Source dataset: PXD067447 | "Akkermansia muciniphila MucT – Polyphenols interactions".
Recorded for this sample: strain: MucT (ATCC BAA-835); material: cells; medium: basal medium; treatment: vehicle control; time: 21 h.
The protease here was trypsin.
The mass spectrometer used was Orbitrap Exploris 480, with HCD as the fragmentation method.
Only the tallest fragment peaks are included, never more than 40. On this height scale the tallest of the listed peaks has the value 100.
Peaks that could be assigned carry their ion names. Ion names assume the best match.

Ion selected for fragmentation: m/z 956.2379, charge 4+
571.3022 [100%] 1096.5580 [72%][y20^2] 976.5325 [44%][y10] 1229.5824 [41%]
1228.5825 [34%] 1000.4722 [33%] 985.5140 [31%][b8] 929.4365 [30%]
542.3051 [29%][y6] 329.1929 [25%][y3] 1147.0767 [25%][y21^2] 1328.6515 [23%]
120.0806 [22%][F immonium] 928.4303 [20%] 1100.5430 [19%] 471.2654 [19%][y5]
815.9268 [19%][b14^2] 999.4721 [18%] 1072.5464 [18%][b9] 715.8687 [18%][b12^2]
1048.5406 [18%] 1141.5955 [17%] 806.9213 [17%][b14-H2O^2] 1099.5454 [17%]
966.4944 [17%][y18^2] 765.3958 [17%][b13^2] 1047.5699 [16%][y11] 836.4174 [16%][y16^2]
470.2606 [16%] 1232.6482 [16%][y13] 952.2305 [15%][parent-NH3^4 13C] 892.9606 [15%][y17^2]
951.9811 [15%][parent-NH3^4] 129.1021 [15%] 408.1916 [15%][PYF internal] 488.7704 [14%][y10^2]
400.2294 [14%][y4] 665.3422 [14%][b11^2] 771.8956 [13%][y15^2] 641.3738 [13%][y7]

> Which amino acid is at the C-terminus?
Arginine, i.e. R.

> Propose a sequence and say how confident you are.
MDLVQREISKETVTPYFIEYFGQAPTHVAAAPGR
Reliability: very high
Could also be: n/a
Likely interfering peptide: ALGLDLVEVAGNADPPVCR/2 at m/z 955.00, with b5 470.2606, y5 571.3022, y9 928.4303, y10 999.4721